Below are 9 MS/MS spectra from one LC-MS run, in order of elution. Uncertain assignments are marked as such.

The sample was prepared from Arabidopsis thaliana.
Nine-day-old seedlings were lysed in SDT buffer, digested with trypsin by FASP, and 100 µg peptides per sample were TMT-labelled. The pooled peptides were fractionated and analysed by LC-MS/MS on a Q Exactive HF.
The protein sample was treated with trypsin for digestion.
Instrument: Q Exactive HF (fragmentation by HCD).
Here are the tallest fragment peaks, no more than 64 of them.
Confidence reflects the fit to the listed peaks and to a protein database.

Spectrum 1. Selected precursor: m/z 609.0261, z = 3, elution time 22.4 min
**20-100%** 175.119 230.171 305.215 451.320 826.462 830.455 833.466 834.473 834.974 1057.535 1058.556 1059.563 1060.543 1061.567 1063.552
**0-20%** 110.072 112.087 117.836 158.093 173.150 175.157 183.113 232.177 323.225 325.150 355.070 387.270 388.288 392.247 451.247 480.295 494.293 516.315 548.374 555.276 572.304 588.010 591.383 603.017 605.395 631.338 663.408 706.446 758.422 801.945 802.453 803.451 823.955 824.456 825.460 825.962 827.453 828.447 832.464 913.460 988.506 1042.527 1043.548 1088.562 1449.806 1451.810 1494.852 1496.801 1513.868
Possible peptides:
1) [TMTpro]-K[TMTpro]GENRDEVLR picked at isotope +1, 90%
Marked peaks: [(175.119, "y1"), (387.270, "y3"), (516.315, "y4"), (631.338, "y5"), (451.247, "y7++"), (158.093, "y1-NH3"), (603.017, "precursor-NH3+++"), (112.087, "immonium R-NH3"), (305.215, "whole tag")]

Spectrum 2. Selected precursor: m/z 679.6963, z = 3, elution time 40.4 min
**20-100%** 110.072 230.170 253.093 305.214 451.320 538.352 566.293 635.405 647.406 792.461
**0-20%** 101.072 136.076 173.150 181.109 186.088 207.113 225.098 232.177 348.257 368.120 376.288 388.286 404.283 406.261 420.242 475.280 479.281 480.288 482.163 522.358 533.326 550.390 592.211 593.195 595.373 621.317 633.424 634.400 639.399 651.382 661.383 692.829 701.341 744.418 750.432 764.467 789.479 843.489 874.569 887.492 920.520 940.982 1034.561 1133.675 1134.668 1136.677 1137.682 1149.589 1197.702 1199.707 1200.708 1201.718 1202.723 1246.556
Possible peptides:
1) [TMTpro]-TC[Carbamidomethyl]LLQNDHDPSK[TMTpro] picked at isotope +1, 99%
Marked peaks: [(451.320, "y1"), (538.352, "y2"), (635.405, "y3"), (750.432, "y4"), (887.492, "y5"), (406.261, "b1"), (566.293, "b2"), (792.461, "b4"), (920.520, "b5"), (1034.561, "b6"), (1149.589, "b7"), (701.341, "b9++"), (692.829, "b9-NH3++"), (651.382, "a3"), (764.467, "a4"), (225.098, "int. DH-CO"), (253.093, "int. DH"), (368.120, "int. DHD"), (482.163, "int. NDHD"), (101.072, "immonium Q"), (110.072, "immonium H"), (305.214, "whole tag")]

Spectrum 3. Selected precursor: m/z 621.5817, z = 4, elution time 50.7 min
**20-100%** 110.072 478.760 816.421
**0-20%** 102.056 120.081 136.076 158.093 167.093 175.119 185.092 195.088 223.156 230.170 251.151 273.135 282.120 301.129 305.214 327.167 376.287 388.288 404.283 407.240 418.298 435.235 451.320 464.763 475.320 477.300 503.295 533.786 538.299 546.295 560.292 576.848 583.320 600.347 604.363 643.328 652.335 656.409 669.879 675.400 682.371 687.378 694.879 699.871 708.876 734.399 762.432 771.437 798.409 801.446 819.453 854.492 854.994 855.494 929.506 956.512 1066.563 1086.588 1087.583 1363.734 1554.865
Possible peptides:
1) [TMTpro]-VAEASGHYPSLHLESPTQVR picked at isotope +1, 99%
Marked peaks: [(175.119, "y1"), (503.295, "y4"), (600.347, "y5"), (687.378, "y6"), (816.421, "y7"), (929.506, "y8"), (1066.563, "y9"), (533.786, "y9++"), (1363.734, "y12"), (682.371, "y12++"), (404.283, "b1"), (475.320, "b2"), (604.363, "b3"), (675.400, "b4"), (762.432, "b5"), (819.453, "b6"), (956.512, "b7"), (478.760, "b7++"), (560.292, "b8++"), (652.335, "b10++"), (708.876, "b11++"), (158.093, "y1-NH3"), (583.320, "y5-NH3"), (798.409, "y7-H2O"), (801.446, "b6-H2O"), (643.328, "b10-H2O++"), (699.871, "b11-H2O++"), (376.287, "a1"), (167.093, "int. GH-CO"), (185.092, "int. PS"), (195.088, "int. GH"), (223.156, "int. LH-CO"), (251.151, "int. LH"), (273.135, "int. HY-CO"), (282.120, "int. SGH"), (301.129, "int. HY"), (327.167, "int. PTQ"), (435.235, "int. PSLH"), (102.056, "immonium E"), (110.072, "immonium H"), (136.076, "immonium Y"), (305.214, "whole tag")]

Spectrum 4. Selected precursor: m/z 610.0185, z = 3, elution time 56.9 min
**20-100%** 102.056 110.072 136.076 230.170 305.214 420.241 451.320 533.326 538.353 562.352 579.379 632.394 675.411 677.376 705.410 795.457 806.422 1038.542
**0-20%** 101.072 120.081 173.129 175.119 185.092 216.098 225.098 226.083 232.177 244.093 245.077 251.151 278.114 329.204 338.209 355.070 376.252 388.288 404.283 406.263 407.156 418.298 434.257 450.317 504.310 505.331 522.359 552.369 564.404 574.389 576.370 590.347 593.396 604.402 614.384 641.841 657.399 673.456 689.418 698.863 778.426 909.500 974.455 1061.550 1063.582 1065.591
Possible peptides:
1) [TMTpro]-DLVYNELHSK[TMTpro] picked at isotope +2, 99%
Marked peaks: [(451.320, "y1"), (538.353, "y2"), (675.411, "y3"), (338.209, "y3++"), (420.241, "b1"), (533.326, "b2"), (632.394, "b3"), (795.457, "b4"), (909.500, "b5"), (1038.542, "b6"), (657.399, "y3-H2O"), (329.204, "y3-H2O++"), (614.384, "b3-H2O"), (505.331, "a2"), (604.402, "a3"), (216.098, "int. NE-CO"), (225.098, "int. HS"), (226.083, "int. NE-H2O"), (244.093, "int. NE"), (251.151, "int. LH"), (278.114, "int. YN"), (407.156, "int. YNE"), (102.056, "immonium E"), (110.072, "immonium H"), (136.076, "immonium Y"), (305.214, "whole tag")]

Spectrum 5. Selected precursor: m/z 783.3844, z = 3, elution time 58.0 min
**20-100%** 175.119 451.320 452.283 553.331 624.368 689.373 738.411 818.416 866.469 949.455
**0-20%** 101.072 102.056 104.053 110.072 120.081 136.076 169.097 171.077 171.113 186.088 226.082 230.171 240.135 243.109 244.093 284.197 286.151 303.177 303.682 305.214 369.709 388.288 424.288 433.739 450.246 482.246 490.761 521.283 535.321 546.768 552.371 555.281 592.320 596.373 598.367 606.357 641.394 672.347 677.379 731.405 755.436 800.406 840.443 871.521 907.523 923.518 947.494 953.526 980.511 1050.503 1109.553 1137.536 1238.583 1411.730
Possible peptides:
1) [TMTpro]-FTANQNETSTMEPAAFQR picked at isotope +1, 99%
Marked peaks: [(175.119, "y1"), (303.177, "y2"), (450.246, "y3"), (521.283, "y4"), (592.320, "y5"), (689.373, "y6"), (818.416, "y7"), (949.455, "y8"), (1050.503, "y9"), (1137.536, "y10"), (1238.583, "y11"), (452.283, "b1"), (553.331, "b2"), (624.368, "b3"), (738.411, "b4"), (866.469, "b5"), (980.511, "b6"), (1109.553, "b7"), (286.151, "y2-NH3"), (672.347, "y6-NH3"), (800.406, "y7-H2O"), (535.321, "b2-H2O"), (606.357, "b3-H2O"), (424.288, "a1"), (596.373, "a3"), (169.097, "int. PA"), (186.088, "int. AN"), (226.082, "int. NE-H2O"), (240.135, "int. PAA"), (243.109, "int. NQ"), (244.093, "int. NE"), (101.072, "immonium Q"), (102.056, "immonium E"), (104.053, "immonium M"), (120.081, "immonium F"), (305.214, "whole tag")]

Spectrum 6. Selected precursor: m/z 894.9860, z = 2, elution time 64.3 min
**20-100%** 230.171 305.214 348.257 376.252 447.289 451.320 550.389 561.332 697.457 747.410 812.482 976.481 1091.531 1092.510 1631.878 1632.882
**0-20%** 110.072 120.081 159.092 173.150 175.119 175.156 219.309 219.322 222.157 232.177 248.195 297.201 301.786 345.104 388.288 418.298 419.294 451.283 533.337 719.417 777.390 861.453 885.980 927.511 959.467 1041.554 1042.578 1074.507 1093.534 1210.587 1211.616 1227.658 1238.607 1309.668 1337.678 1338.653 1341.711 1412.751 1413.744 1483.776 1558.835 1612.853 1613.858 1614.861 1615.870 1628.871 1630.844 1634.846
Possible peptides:
1) [TMTpro]-AANWNDDFVK[TMTpro] picked at isotope +1, 99%
Marked peaks: [(451.320, "y1"), (550.389, "y2"), (697.457, "y3"), (812.482, "y4"), (927.511, "y5"), (1041.554, "y6"), (376.252, "b1"), (447.289, "b2"), (561.332, "b3"), (747.410, "b4"), (861.453, "b5"), (976.481, "b6"), (348.257, "a1"), (419.294, "a2"), (533.337, "a3"), (719.417, "a4"), (345.104, "int. NDD"), (120.081, "immonium F"), (159.092, "immonium W"), (305.214, "whole tag")]

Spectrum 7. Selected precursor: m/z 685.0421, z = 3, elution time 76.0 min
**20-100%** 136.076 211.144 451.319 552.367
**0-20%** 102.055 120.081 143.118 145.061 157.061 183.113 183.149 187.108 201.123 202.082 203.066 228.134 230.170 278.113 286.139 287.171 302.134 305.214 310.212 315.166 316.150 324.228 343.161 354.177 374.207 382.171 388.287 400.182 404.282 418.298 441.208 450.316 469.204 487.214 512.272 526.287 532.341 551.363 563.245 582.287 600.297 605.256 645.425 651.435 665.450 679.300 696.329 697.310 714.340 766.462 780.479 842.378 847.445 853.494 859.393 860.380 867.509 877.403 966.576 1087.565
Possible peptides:
1) SGGLGDLNYPLISDVTK[TMTpro], 99%
Marked peaks: [(451.319, "y1"), (552.367, "y2"), (651.435, "y3"), (766.462, "y4"), (853.494, "y5"), (966.576, "y6"), (145.061, "b2"), (202.082, "b3"), (315.166, "b4"), (487.214, "b6"), (600.297, "b7"), (714.340, "b8"), (877.403, "b9"), (354.177, "b5-H2O"), (469.204, "b6-H2O"), (582.287, "b7-H2O"), (696.329, "b8-H2O"), (697.310, "b8-NH3"), (859.393, "b9-H2O"), (860.380, "b9-NH3"), (287.171, "a4"), (183.113, "int. IS-H2O"), (183.149, "int. PL-CO"), (201.123, "int. IS"), (203.066, "int. SD"), (211.144, "int. PL"), (228.134, "int. LN"), (278.113, "int. NY"), (286.139, "int. LGD"), (302.134, "int. SDV"), (316.150, "int. ISD"), (324.228, "int. PLI"), (343.161, "int. DLN"), (374.207, "int. YPL"), (400.182, "int. GDLN"), (526.287, "int. PLISD"), (136.076, "immonium Y"), (305.214, "whole tag")]

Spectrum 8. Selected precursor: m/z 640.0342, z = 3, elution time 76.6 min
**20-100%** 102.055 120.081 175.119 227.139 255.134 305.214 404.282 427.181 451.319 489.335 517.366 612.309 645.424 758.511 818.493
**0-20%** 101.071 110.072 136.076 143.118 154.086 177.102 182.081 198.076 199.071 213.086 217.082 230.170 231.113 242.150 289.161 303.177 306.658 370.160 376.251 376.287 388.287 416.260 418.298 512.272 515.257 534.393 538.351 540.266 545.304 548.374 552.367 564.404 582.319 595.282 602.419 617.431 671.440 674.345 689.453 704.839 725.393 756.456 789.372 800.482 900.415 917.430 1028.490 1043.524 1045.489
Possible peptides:
1) [TMTpro]-VLQLIQQDEELQR picked at isotope +2, 99%
Marked peaks: [(175.119, "y1"), (303.177, "y2"), (416.260, "y3"), (545.304, "y4"), (674.345, "y5"), (789.372, "y6"), (917.430, "y7"), (1045.489, "y8"), (404.282, "b1"), (517.366, "b2"), (645.424, "b3"), (758.511, "b4"), (376.287, "a1"), (617.431, "a3"), (101.071, "immonium Q"), (102.055, "immonium E"), (305.214, "whole tag")]

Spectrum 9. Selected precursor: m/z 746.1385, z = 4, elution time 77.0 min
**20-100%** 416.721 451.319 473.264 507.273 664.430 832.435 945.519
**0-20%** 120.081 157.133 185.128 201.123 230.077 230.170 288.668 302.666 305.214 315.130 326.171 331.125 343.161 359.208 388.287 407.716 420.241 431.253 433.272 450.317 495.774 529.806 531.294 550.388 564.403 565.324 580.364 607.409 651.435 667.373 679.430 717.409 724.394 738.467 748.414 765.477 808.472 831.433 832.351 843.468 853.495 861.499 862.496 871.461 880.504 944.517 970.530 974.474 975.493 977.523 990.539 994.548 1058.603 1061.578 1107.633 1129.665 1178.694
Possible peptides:
1) [TMTpro]-QFSGFVSDDSIGEQAAALDSSLK[TMTpro] picked at isotope +1, 70%
2) [TMTpro]-QFSGFVSDDSIGEQ[Deamidated]AAALDSSLK[TMTpro], 20%
Either deamidation, or the instrument picked a heavier isotope.
Marked peaks (best match): [(451.319, "y1"), (564.403, "y2"), (651.435, "y3"), (738.467, "y4"), (853.495, "y5"), (433.272, "b1"), (667.373, "b3"), (724.394, "b4"), (871.461, "b5"), (970.530, "b6"), (843.468, "a5"), (315.130, "int. GEQ"), (120.081, "immonium F"), (305.214, "whole tag")]